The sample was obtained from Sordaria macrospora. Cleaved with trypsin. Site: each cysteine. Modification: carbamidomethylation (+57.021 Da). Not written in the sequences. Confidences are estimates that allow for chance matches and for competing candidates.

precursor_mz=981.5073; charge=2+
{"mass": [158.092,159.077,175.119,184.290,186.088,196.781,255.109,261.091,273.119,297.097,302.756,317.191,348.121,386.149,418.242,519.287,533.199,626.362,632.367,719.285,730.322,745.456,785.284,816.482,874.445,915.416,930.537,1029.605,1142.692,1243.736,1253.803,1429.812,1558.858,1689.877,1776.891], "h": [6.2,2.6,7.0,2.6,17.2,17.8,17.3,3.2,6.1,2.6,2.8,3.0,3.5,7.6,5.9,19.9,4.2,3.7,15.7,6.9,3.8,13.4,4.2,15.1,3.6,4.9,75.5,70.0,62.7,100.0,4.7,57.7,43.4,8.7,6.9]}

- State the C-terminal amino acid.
  Arginine (R)

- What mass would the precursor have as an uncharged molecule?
  By the relation M = (m/z − 1.00728) × 2, M is 1961.000 Da.

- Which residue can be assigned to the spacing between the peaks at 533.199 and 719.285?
  The spacing of 186.086 matches tryptophan (W), whose residue mass is 186.079.

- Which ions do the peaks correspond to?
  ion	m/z
y1+ +R	175.119
y3+ +AA	317.191
y4+ +T	418.242
y5+ +T	519.287
y6+ +L	632.367
y7+ +L	745.456
y8+ +A	816.482
y9+ +N	930.537
y10+ +V	1029.605
y11+ +L	1142.692
y12+ +T	1243.736
y13+ +W	1429.812
y14+ +E	1558.858
y15+ +M	1689.877
b2+ +NA	186.088
b3+ +S	273.119
b5+ +ME	533.199
b6+ +W	719.285
b3-H2O+	255.109
b4-H2O+	386.149
a2+	158.092
int AS	159.077
int ME	261.091
int SME	348.121

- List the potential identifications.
  * NASMEWTLVNALLTTAAR (99%)

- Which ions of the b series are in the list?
  b2, b3, b5 and b6.

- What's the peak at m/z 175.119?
  mz=175.119; ion=y1+; description=the last residue (R), charge 1+

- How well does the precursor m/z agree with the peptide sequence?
  Calculation gives m/z 981.5093, hence an error of -2.0 ppm.